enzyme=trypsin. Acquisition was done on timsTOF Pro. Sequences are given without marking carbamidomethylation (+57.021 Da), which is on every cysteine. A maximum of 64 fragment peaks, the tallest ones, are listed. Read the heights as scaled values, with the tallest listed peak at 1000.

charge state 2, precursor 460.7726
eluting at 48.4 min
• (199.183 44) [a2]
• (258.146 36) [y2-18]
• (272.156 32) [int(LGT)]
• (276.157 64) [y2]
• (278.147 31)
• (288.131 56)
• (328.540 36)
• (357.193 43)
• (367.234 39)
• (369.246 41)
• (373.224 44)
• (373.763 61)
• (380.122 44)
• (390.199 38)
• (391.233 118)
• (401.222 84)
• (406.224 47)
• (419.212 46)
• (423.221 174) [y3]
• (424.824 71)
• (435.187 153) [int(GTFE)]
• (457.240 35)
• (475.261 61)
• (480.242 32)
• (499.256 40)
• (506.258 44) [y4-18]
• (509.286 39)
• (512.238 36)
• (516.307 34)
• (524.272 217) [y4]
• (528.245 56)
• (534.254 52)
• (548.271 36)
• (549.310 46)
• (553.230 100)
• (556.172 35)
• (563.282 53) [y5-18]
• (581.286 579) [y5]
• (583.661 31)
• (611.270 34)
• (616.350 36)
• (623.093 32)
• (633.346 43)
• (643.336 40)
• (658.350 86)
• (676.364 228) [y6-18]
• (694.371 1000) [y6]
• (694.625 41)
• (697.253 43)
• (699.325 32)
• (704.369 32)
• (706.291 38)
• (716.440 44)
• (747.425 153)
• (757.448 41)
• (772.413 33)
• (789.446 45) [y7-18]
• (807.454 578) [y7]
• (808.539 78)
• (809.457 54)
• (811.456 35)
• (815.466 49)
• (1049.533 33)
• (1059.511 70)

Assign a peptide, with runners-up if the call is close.
LILGTFEK 0.99

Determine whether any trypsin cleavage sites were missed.
No, none.

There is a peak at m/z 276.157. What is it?
The ion y2 gives the peak at m/z 276.157; it corresponds to the last 2 residues (EK), charge 1+.

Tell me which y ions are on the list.
y2, y3, y4, y5, y6 and y7.

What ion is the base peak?
At m/z 694.371 the ion is y6, which denotes the last 6 residues (LGTFEK), charge 1+.